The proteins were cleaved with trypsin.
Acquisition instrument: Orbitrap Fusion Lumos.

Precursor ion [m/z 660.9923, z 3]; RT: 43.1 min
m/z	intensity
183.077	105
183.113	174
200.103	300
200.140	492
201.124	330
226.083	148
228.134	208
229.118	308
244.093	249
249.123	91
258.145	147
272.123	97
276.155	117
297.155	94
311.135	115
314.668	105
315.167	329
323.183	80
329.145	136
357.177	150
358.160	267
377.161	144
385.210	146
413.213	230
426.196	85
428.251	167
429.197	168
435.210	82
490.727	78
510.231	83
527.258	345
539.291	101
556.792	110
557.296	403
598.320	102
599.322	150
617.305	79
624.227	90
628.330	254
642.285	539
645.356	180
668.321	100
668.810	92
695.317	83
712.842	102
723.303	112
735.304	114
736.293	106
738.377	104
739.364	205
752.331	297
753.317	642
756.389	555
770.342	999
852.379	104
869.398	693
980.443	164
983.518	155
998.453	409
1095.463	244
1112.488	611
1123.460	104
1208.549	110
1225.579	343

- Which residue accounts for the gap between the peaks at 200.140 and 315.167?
  They sit 115.027 apart, and that matches aspartate (D) (residue mass 115.027).

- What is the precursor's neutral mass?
  1979.955 Da, the result of (m/z minus 1.00728) times 3.

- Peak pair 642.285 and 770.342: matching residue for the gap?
  Gap: 128.057 | Match: glutamine (Q) | Residue mass: 128.059

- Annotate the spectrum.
  770.342 (y6+); 753.317 (y6-NH3+); 1112.488 (y9+); 756.389 (b7+); 642.285 (y5+); 200.140 (b2+); 998.453 (y8+); 557.296 (b5+); 527.258 (y4+); 1225.579 (y10+); 201.124 (int. DL-CO); 315.167 (b3+); 229.118 (int. DL); 200.103 (int. AQ); 752.331 (y6-H2O+); 358.160 (int. DLE); 628.330 (b6+); 244.093 (int. NE); 1095.463 (y9-NH3+); 413.213 (y3+); 228.134 (int. LN); 739.364 (b7-NH3+); 183.113 (b2-NH3+); 429.197 (int. DLEA); 428.251 (b4+); 980.443 (y8-H2O+); 983.518 (b9+); 357.177 (int. LNE); 226.083 (int. NE-H2O); 258.145 (y2-H2O+); 377.161 (y6-NH3++); 329.145 (int. EAQ); 276.155 (y2+); 311.135 (int. EAQ-H2O); 1208.549 (y10-NH3+); 314.668 (b6++); 738.377 (b7-H2O+); 852.379 (y7-NH3+); 712.842 (y12++); 668.321 (y11-H2O++); 297.155 (b3-H2O+); 668.810 (y11-NH3++); 510.231 (y4-NH3+); 435.210 (y7++); 490.727 (y8-H2O++)

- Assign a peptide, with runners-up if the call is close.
  AKDLEAQLNEVQDNHEK 99%

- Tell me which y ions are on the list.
  y2, y3, y4, y5, y6, y7, y8, y9, y10 and y12.

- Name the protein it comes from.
  Myosin heavy chain (EHI_110180, C4LU72), residues 1302 to 1318.

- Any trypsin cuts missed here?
  The enzyme failed to cut after K2, giving a count of 1.